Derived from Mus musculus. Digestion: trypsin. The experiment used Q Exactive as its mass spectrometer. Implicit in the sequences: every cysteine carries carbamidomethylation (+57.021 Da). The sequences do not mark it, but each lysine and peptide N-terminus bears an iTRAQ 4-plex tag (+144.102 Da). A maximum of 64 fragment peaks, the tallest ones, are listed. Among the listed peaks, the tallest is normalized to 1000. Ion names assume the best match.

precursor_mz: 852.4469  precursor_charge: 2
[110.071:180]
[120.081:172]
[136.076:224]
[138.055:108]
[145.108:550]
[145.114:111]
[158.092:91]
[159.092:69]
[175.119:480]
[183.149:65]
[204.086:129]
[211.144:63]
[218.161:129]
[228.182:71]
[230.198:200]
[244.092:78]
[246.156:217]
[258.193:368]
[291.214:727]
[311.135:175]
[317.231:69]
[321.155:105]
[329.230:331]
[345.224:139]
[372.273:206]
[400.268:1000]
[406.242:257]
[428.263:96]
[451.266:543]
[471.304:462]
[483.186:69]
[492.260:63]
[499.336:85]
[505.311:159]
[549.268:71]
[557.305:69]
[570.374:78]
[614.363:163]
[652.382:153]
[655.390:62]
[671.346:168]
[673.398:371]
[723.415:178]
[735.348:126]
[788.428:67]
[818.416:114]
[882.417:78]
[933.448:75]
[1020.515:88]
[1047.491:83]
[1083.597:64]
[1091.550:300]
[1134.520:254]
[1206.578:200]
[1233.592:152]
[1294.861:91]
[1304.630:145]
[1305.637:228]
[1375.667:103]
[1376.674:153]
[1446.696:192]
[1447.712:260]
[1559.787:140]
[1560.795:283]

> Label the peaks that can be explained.
175.119 -> y1 +R, 451.266 -> y3 +LY, 933.448 -> y7, 1047.491 -> y8 +N, 1134.520 -> y9 +S, 1233.592 -> y10 +V, 1304.630 -> y11 +A, 1375.667 -> y12 +A, 1446.696 -> y13 +A, 258.193 -> b1 +L, 329.230 -> b2 +A, 400.268 -> b3 +A, 471.304 -> b4 +A, 570.374 -> b5 +V, 158.092 -> y1-NH3, 321.155 -> y2-NH3, 549.268 -> y4-NH3, 230.198 -> a1, 372.273 -> a3, 483.186 -> FGYD internal, 120.081 -> imm. F, 136.076 -> imm. Y, 145.108 -> whole tag, 1305.637 -> y11 13C, 1376.674 -> y12 13C

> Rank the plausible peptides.
LAAAVSNFGYDLYR (near certain, 99%)